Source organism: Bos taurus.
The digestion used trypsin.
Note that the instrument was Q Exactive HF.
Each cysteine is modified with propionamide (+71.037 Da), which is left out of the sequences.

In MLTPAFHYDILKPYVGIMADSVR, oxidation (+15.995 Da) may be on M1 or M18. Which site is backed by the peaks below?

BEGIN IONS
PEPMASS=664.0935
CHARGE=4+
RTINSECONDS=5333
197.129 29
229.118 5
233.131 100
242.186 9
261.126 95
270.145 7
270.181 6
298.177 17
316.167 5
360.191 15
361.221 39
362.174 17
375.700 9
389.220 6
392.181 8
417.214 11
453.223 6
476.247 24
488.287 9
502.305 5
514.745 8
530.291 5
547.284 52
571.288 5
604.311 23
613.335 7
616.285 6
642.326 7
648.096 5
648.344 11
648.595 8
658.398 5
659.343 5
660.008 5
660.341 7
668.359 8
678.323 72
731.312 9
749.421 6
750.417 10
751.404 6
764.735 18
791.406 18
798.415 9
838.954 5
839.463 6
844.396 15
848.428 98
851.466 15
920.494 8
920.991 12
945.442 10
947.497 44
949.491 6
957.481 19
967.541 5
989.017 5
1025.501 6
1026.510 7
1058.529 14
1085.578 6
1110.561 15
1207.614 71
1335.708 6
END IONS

M[Oxidation]LTPAFHYDILKPYVGIMADSVR, modified at M1. For b2+ at 261.126, y6+ at 678.323 and y8+ at 848.428, M1 gives a match and placement on M18 gives none.

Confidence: 99%
Peak assignments: 361.221 y3+, 476.247 y4+, 547.284 y5+, 678.323 y6+, 791.406 y7+, 848.428 y8+, 947.497 y9+, 1110.561 y10+, 1207.614 y11+, 604.311 y11++, 1335.708 y12+, 668.359 y12++, 838.954 y15++, 920.494 y16++, 989.017 y17++, 764.735 y20+++, 798.415 y21+++, 261.126 b2+, 362.174 b3+, 197.129 b2-CH4SO+, 298.177 b3-CH4SO+, 613.335 b6-CH4SO+, 233.131 a2+, 648.096 prec-CH4SO++++, 229.118 int. DI, 242.186 int. LK, 270.145 int. TPA, 270.181 int. VGI, 316.167 int. PAF, 360.191 int. PYV, 389.220 int. KPY, 392.181 int. YDI, 417.214 int. TPAF, 453.223 int. PAFH, 488.287 int. KPYV, 502.305 int. LKPY, 616.285 int. PAFHY, 731.312 int. PAFHYD, 648.344 prec-CH4SO++++ iso1, 648.595 prec-CH4SO++++ iso2, 839.463 y15++ iso1, 920.991 y16++ iso1